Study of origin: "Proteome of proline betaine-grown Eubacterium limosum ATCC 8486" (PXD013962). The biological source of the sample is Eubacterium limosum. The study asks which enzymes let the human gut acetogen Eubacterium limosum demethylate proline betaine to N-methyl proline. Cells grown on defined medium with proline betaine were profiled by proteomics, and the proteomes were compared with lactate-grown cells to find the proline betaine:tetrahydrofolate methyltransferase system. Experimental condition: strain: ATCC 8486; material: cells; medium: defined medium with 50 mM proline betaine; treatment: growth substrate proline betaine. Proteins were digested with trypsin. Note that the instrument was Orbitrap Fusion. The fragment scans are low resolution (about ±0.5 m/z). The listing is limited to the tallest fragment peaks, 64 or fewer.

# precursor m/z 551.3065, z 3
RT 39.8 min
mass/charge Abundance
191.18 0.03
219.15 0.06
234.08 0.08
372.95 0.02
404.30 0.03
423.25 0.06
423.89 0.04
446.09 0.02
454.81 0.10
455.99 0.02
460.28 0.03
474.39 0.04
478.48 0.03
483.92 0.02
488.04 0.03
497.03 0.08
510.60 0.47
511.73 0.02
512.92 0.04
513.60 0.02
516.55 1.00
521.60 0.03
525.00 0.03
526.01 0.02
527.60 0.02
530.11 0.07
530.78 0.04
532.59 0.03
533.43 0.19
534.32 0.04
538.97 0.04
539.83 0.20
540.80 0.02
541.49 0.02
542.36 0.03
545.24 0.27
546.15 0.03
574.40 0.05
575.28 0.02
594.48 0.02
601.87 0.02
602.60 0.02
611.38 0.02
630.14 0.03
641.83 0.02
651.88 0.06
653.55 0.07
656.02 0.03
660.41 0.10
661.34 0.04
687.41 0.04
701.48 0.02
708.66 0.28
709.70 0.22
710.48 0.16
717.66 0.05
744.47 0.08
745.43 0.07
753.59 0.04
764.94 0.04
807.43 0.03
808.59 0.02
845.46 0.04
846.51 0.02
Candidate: AFNVDIFTGLNLLSK
Estimated probability: 99%
Could also be: none
Modifications: none
Calculated mass: 1650.8981 Da
Precursor mass error: -0.3 ppm
Explained intensity: 27%
Bond coverage: 8 of 14
Source protein: Cell envelope-related transcriptional attenuator domain-containing protein (B2M23_07210, A0AAC9QTE0)
Protein positions: 232-246
Organism: Eubacterium limosum
Order taken from the database: A1-F2, N3-I6, S14-K15
Assignments: 234.08 y2 | 460.28 y4 | 574.40 y5 | 687.41 y6 | 744.47 y7 | 372.95 y7++ | 845.46 y8 | 423.25 y8++ | 497.03 y9++ | 219.15 b2 | 807.43 b7 | 454.81 b8++ | 539.83 b10++ | 708.66 y13-H2O++ | 191.18 a2 | 660.41 b6 or y12++ | 575.28 y5 isotope | 846.51 y8 isotope